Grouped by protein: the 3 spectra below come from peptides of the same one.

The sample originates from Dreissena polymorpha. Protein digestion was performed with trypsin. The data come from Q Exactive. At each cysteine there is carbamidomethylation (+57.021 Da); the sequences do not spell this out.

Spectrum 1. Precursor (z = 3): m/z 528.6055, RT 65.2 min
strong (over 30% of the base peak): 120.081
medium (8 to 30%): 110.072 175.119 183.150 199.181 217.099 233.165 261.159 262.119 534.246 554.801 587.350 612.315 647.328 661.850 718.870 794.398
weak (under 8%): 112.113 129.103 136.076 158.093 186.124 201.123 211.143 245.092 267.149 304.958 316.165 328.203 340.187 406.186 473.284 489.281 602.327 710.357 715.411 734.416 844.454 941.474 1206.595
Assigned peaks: 120.081 Imm-F; 554.801 y9(2+); 612.315 y10(2+); 175.119 y1; 262.119 b2; 661.850 y11(2+); 718.870 y12(2+); 587.350 y5; 710.357 y12-NH3(2+); 489.281 y8(2+); 245.092 b2-NH3; 734.416 y6; 1206.595 y10-NH3; 158.093 y1-NH3; 186.124 y3-H2O(2+)
Likeliest peptide: FNVDMSRFPTITR [99%]

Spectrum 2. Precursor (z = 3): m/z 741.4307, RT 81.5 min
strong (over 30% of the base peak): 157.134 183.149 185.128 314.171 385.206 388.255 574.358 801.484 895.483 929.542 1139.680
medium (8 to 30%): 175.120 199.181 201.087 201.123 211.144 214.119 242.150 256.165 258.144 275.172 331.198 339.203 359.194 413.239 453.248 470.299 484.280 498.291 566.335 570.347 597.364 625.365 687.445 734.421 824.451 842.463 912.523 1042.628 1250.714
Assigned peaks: 1139.680 y10; 183.149 int(PI-CO); 185.128 b2; 929.542 y8; 574.358 y5; 157.134 a2; 314.171 int(LAE); 801.484 y7; 385.206 b4; 388.255 y3; 912.523 y8-NH3; 339.203 int(IQP); 498.291 b5; 258.144 y2-NH3; 570.347 y10(2+); 242.150 int(IQ); 201.087 int(AE); 256.165 b3; 211.144 int(PI); 824.451 b9-H2O; 597.364 b6; 275.172 y2; 842.463 b9; 687.445 y6; 1042.628 y9; 1250.714 y11-NH3; 470.299 y4-NH3; 359.194 int(TSGI); 201.123 int(VT); 413.239 int(AELV); 625.365 y11-H2O(2+); 453.248 int(PIQN)
Likeliest peptide: ALAELVTSGIQPIQNLSVLQK [99%]

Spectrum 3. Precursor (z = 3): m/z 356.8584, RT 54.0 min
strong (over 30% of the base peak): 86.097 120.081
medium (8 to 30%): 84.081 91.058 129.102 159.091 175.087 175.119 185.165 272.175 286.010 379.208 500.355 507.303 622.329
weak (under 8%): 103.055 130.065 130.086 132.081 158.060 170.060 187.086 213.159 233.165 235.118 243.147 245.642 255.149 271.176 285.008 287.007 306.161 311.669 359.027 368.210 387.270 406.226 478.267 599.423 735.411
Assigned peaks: 120.081 Imm-F; 86.097 Imm-L/I; 622.329 y5; 159.091 Imm-W; 507.303 y4; 379.208 y3; 175.119 y1; 84.081 Imm-K-NH3; 306.161 a2; 735.411 y6; 245.642 y4-NH3(2+); 311.669 y5(2+); 368.210 y6(2+)
Likeliest peptide: FWIDKGFR [98%]

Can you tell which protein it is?
maleylacetoacetate isomerase (DPMN_095973, A0A9D4L8X0).

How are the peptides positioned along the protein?
ALAELVTSGIQPIQNLSVLQK (100-120), FWIDKGFR (134-141), FNVDMSRFPTITR (177-189).

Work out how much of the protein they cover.
19%, that is 42 of 218 residues.